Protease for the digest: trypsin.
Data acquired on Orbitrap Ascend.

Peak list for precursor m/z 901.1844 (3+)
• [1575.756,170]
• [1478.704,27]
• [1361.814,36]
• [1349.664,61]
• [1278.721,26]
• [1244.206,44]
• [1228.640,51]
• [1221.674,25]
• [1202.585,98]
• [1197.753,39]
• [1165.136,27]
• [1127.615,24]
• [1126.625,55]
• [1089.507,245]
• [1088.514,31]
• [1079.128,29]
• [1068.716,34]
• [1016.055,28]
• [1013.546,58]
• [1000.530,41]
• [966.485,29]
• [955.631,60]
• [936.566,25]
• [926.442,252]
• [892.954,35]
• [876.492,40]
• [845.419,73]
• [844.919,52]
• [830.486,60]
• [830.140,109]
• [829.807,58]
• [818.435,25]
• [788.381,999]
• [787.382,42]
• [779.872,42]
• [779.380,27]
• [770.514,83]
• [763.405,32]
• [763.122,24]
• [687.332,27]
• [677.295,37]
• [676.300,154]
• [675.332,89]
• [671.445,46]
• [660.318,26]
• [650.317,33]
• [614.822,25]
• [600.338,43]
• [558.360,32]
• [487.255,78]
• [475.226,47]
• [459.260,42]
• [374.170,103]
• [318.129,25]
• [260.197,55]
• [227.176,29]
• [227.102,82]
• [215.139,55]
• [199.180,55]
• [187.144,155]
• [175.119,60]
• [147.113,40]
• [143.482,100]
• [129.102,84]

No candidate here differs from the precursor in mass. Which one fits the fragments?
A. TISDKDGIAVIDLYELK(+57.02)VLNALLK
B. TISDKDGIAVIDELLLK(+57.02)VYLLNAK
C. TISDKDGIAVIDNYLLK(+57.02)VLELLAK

(A)

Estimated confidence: 90%
Peak labels: y3++ = 187.14 | y22+++ isotope = 830.14 | y1-H2O = 129.10 | y7 = 770.51 | y8 = 955.63 | y22+++ = 829.81 | b2 = 215.14 | y2 = 260.20 | b12 = 1228.64 | y6 = 671.45 | y22++ = 1244.21 | b10 = 1000.53 | y1 = 147.11 | y10 = 1197.75 | y9 = 1068.72 | y5 = 558.36 | y19++ = 1079.13 | b18++ = 1016.06 | b21++ = 1165.14 | b6 = 660.32 | y16++ = 936.57 | b12++ = 614.82 | b22++ = 1221.67